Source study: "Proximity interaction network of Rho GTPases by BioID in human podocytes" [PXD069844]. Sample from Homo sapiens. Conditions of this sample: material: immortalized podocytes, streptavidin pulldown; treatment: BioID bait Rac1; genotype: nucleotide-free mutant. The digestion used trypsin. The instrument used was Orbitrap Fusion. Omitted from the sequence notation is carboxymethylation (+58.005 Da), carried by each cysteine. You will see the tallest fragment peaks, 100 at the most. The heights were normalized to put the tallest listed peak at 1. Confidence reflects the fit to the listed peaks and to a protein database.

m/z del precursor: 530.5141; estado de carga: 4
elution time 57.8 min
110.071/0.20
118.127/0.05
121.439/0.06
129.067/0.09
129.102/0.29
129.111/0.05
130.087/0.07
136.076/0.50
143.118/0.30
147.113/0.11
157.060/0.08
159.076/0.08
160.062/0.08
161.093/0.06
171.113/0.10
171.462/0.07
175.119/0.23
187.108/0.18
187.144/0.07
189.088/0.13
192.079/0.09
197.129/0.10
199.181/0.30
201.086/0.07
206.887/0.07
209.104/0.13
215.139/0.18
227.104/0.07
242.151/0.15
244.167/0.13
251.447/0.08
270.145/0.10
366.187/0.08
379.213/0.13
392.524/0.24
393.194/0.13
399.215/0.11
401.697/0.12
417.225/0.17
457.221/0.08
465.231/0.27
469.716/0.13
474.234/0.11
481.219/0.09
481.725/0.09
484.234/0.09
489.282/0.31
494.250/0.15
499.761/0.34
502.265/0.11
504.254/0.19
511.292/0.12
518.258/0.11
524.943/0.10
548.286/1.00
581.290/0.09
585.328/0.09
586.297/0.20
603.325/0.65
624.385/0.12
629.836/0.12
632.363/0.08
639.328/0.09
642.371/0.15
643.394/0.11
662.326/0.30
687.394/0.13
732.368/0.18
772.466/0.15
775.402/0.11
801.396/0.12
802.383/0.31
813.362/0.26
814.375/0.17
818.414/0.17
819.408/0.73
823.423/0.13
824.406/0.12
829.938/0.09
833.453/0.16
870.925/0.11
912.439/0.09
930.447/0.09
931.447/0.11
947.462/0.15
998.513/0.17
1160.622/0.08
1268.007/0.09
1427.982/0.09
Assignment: GLAHPPSYSNPPVYHGNSPK
Estimated probability: 99%
Could also be: -
Calculated monoisotopic mass: 2118.0283 Da; Explained intensity: 33%; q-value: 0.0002; Source protein: USP6 N-terminal-like protein (USP6NL, Q92738); Protein positions: 625-644; Neutral mass: 2118.027 Da
Identified fragments:
147.113  y1
244.167  y2
502.265  y5
639.328  y6
802.383  y7
401.697  y7²⁺
998.513  y9
499.761  y9²⁺
548.286  y10²⁺
870.925  y16²⁺
171.113  b2
242.151  b3
379.213  b4
823.423  b8
129.102  y1-H2O
130.087  y1-NH3
930.447  y17-H2O²⁺
732.368  b14-NH3²⁺
143.118  a2
457.221  int. VYHG
110.071  Imm-H
136.076  Imm-Y